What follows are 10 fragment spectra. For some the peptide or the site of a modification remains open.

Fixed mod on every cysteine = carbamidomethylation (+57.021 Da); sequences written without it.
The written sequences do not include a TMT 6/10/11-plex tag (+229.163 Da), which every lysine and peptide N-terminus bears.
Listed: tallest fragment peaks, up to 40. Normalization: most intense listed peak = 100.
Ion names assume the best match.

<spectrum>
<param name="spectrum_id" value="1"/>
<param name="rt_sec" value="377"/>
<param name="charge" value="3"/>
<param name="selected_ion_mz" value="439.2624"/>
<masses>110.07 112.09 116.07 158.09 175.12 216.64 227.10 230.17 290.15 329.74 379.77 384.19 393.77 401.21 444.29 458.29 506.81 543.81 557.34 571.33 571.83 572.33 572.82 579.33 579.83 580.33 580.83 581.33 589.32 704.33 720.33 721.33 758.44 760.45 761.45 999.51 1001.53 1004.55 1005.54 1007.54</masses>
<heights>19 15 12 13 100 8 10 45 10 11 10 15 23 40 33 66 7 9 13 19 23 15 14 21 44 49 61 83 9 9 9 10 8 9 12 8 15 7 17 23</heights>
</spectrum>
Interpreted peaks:
112.09: R-17 immonium
158.09: y1-17
175.12: y1
230.17: cleaved tag
384.19: y3-17
401.21: y3
458.29: b5^2
506.81: b6^2
571.33: b7^2
571.83: b7^2 M+1
Putative peptide: AGKEAPER (40%) / something else (60%)

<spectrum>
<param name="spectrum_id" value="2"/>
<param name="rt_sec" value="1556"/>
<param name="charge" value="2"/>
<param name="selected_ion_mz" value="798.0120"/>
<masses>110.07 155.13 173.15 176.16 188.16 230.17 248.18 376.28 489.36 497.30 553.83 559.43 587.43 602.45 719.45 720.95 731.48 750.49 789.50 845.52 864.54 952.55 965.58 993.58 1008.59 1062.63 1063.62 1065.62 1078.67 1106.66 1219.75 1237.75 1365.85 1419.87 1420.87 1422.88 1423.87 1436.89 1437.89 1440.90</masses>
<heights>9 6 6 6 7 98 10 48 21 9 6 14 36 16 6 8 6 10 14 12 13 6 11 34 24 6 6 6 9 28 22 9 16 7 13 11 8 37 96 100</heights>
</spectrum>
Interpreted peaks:
230.17: cleaved tag
376.28: y1
489.36: y2
497.30: b4^2
553.83: b5^2
559.43: a1
587.43: b1
602.45: y3
731.48: y4
750.49: b2
789.50: precursor-17^2
845.52: y5
864.54: b3
965.58: a4
993.58: b4
1008.59: y6
1078.67: a5
1106.66: b5
1219.75: b6
Putative peptide: KYNELLK (95%)
Mods: only the fixed ones
Residues the ladder does not order: none

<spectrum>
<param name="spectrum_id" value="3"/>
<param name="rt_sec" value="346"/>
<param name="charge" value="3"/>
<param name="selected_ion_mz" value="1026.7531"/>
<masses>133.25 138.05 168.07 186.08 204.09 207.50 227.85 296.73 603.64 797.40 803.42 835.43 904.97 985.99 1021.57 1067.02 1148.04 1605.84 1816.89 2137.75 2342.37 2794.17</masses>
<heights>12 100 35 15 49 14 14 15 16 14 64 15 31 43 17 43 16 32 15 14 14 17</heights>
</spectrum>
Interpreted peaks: no assignments
Putative peptide: unidentified

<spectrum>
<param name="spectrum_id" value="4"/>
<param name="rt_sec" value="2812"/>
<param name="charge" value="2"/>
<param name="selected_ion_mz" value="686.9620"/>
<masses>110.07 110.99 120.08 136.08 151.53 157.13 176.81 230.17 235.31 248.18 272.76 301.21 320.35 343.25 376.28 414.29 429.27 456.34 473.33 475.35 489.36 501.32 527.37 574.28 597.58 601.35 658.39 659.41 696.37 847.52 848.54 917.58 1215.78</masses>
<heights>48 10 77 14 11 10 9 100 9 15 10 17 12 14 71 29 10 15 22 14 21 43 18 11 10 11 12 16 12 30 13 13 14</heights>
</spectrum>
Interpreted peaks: no assignments
Putative peptide: none found

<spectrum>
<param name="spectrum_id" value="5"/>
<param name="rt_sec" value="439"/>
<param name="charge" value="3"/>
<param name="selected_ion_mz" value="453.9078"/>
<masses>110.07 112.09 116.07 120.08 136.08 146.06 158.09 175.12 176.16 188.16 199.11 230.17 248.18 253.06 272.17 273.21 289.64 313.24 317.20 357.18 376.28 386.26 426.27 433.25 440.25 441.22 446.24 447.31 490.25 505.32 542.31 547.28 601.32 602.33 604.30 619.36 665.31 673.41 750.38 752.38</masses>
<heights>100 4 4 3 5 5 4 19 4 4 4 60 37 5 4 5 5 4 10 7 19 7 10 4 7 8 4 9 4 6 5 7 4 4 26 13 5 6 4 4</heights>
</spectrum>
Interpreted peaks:
110.07: H immonium
230.17: cleaved tag
376.28: y1
505.32: y2
547.28: b3
602.33: y3-17
604.30: b4
619.36: y3
Putative peptide: EMGGHNEK (95%)
Mods: only the fixed ones
Residues the ladder does not order: E1-G3

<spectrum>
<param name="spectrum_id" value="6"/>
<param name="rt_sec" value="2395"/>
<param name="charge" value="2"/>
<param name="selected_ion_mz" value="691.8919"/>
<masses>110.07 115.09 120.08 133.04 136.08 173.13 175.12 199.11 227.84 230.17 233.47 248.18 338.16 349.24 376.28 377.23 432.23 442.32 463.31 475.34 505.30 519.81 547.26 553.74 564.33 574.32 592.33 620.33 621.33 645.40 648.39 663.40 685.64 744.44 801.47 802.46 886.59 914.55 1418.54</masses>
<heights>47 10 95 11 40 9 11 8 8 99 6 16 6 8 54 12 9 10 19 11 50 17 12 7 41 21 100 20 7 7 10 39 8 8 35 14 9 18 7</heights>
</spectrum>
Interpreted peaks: no assignments
Putative peptide: unidentified

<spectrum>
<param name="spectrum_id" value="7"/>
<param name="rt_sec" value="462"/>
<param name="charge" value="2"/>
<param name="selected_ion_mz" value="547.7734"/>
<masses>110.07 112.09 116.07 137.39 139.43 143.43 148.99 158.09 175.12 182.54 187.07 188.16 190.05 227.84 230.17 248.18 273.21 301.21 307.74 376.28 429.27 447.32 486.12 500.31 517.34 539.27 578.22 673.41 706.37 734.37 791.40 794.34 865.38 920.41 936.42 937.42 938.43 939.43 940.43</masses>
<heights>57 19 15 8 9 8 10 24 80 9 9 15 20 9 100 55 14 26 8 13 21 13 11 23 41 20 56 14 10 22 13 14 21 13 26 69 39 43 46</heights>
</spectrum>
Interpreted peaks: no assignments
Putative peptide: no confident match

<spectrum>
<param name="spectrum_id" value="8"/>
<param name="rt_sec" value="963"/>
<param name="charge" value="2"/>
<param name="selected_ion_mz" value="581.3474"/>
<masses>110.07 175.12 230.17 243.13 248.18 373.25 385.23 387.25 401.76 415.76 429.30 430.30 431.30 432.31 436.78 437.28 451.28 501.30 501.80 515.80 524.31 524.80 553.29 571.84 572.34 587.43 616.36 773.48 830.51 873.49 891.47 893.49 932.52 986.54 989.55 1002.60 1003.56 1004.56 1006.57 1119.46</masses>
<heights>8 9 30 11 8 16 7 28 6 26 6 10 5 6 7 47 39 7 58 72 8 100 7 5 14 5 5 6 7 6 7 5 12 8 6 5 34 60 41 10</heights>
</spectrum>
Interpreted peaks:
230.17: cleaved tag
243.13: y2-18
415.76: b4^2
451.28: b5^2
515.80: b6^2
572.34: precursor-18^2
587.43: b1
830.51: b4
Putative peptide: KGEGAEL (70%) / something else (30%)

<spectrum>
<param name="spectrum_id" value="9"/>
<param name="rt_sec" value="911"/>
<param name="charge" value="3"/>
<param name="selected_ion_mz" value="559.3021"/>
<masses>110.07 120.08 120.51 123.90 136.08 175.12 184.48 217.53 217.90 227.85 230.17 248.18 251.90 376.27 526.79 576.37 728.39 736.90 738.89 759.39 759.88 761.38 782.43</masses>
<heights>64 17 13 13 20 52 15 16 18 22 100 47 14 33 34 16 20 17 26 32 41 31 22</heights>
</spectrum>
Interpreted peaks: no assignments
Putative peptide: no confident match

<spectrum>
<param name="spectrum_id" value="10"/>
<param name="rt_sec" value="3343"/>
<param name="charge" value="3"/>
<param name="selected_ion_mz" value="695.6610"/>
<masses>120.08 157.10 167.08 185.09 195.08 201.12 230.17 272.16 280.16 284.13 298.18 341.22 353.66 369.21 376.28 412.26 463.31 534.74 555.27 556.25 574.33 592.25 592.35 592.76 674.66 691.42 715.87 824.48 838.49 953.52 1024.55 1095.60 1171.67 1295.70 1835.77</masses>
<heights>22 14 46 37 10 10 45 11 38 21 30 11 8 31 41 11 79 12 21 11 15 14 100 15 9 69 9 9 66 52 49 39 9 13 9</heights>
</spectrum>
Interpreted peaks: no assignments
Putative peptide: unassigned

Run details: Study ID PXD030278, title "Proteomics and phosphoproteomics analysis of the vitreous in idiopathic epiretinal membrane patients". The sample material stems from Homo sapiens. Protein cleavage by trypsin. Spectra from Orbitrap Exploris 480, fragmentation method HCD.